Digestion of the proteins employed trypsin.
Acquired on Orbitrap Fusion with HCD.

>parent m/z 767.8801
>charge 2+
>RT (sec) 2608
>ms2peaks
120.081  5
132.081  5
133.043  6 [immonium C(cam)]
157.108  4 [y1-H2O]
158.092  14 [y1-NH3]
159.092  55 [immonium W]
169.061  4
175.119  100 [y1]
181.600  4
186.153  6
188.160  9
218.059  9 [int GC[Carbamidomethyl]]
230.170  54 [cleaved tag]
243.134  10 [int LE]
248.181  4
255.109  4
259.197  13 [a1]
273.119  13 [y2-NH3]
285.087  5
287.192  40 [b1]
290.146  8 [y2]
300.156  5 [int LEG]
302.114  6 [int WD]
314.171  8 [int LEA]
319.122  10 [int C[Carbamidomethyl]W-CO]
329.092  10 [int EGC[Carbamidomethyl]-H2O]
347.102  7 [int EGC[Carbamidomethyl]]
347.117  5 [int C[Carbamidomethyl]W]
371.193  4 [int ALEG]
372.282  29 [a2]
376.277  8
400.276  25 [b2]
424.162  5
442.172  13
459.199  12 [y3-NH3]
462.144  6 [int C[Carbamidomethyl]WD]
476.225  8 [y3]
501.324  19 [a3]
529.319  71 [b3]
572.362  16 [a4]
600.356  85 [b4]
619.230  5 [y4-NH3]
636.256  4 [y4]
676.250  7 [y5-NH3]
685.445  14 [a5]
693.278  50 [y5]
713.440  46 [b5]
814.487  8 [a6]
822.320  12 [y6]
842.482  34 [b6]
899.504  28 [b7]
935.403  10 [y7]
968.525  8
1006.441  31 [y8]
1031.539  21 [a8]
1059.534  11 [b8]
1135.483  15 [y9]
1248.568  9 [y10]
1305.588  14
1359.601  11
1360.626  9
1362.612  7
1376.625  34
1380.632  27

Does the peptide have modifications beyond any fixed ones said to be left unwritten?
Yes. To be listed: a TMT 6/10/11-plex tag on the N-terminus and carbamidomethylation on C8.

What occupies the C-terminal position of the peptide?
That is arginine (R).

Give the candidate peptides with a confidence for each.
{"[TMT6plex]-GLEALEGC[Carbamidomethyl]WDR": "99%"}

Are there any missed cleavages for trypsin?
No missed sites.